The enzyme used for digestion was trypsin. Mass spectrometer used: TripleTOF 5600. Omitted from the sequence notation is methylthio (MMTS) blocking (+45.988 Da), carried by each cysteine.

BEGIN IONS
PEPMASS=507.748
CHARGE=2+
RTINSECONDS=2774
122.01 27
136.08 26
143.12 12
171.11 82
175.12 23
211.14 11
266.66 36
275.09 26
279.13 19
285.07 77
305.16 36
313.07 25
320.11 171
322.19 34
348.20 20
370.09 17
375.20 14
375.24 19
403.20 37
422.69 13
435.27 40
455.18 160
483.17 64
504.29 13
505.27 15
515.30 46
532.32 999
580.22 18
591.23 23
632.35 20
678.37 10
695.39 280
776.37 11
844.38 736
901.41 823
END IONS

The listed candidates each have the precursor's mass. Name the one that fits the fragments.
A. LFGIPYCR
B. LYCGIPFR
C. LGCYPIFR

Selected: C, LGCYPIFR. Count the b and y ions that match: 2 for A, 6 for B and 14 for C.

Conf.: very strong, 99%
Assigned peaks: imm. Y at 136.08; a2 at 143.12; b2 at 171.11; y1 at 175.12; PI internal at 211.14; y4(2+) at 266.66; CY-CO internal at 285.07; y2-NH3 at 305.16; CY internal at 313.07; b3 at 320.11; y2 at 322.19; y5(2+) at 348.20; GCY internal at 370.09; y6(2+) at 422.69; y3 at 435.27; a4 at 455.18; b4 at 483.17; y4-NH3 at 515.30; y4 at 532.32; b5 at 580.22; y5-NH3 at 678.37; y5 at 695.39; y6 at 844.38; y7 at 901.41